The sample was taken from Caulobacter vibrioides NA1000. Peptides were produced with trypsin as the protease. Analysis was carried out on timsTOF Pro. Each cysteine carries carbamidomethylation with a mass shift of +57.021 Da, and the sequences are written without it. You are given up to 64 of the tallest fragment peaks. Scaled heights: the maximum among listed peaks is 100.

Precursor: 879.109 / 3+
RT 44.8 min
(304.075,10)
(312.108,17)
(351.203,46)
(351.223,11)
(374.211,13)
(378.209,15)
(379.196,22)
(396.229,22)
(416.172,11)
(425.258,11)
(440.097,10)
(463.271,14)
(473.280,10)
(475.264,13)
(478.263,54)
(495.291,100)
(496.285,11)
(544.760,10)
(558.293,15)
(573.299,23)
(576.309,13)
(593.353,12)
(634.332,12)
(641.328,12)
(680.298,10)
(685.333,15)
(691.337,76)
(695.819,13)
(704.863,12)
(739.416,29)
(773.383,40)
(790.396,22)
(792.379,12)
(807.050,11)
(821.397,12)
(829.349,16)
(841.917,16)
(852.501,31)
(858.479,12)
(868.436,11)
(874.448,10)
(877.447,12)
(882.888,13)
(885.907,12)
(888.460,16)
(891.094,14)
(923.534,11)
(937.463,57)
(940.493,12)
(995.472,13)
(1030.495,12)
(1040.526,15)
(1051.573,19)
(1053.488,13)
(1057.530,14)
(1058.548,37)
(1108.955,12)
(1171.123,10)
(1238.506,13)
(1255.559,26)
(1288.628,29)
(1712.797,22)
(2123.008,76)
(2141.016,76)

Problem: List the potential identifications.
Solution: QGPIVPFIAETGGLNGM[+15.9949]FVDTTAQR
Confidence in the match: very high
Next best: none

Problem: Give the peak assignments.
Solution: 374.211 (y3), 378.209 (b4-H2O), 379.196 (b4-NH3), 396.229 (b4), 475.264 (y4), 478.263 (b5-NH3), 495.291 (b5), 558.293 (y5-H2O), 576.309 (y5), 691.337 (y6), 739.416 (b7), 773.383 (y7-NH3), 790.396 (y7), 792.379 (y15++), 852.501 (b8), 923.534 (b9), 937.463 (y8), 1255.559 (y11), 1712.797 (y16), 2123.008 (y20-H2O), 2141.016 (y20)